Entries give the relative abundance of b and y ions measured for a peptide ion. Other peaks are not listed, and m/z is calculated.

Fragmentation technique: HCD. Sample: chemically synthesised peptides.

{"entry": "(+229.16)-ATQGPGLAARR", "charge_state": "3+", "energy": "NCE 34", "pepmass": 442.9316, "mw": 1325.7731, "productMz": [175.119, 237.151, 293.693, 301.207, 331.220, 370.730, 399.241, 402.257, 463.270, 473.294, 513.794, 530.314, 576.838, 587.335, 643.400, 741.409, 797.474, 854.493], "height": [58, 11, 9, 8, 3, 42, 17, 30, 8, 31, 16, 30, 38, 100, 11, 48, 3, 5], "assignment": ["y1", "y4++", "y5++", "b1", "y2", "y7++", "y8++", "y3", "y9++", "y4", "y10++", "b3", "b10++", "b4", "y6", "b6", "y8", "b7"]}

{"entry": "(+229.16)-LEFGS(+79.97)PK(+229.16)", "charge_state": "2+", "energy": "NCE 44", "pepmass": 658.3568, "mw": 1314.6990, "productMz": [343.254, 376.276, 472.297, 473.328, 619.365, 676.387], "height": [100, 83, 67, 87, 19, 18], "assignment": ["b1", "y1", "b2", "y2", "b3", "b4"]}

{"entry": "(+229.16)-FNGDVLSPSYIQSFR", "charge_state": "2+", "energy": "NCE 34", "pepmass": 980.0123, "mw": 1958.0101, "productMz": [175.119, 322.187, 377.239, 409.219, 491.282, 537.278, 548.303, 663.330, 762.398, 813.425, 875.482, 962.514, 997.510, 1084.542, 1146.599, 1197.626, 1296.695, 1309.663, 1422.747, 1468.743, 1582.786], "height": [16, 5, 27, 6, 15, 10, 8, 100, 32, 5, 39, 48, 39, 25, 7, 25, 48, 7, 7, 13, 11], "assignment": ["y1", "y2", "b1", "y3", "b2", "y4", "b3", "b4", "b5", "y6", "b6", "b7", "y8", "y9", "b9", "y10", "y11", "b10", "b11", "y13", "y14"]}

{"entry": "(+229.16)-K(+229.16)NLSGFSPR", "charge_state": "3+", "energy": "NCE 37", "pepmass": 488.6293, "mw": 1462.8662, "productMz": [175.119, 272.172, 294.218, 351.239, 359.204, 407.781, 451.297, 479.808, 506.272, 553.342, 563.294, 587.428, 596.858, 650.326, 763.410, 877.453, 958.609], "height": [100, 11, 12, 23, 6, 12, 18, 45, 4, 43, 16, 3, 38, 32, 11, 18, 4], "assignment": ["y1", "y2", "b1++", "b2++", "y3", "b3++", "b4++", "b5++", "y4", "b6++", "y5", "b1", "b7++", "y6", "y7", "y8", "b5"]}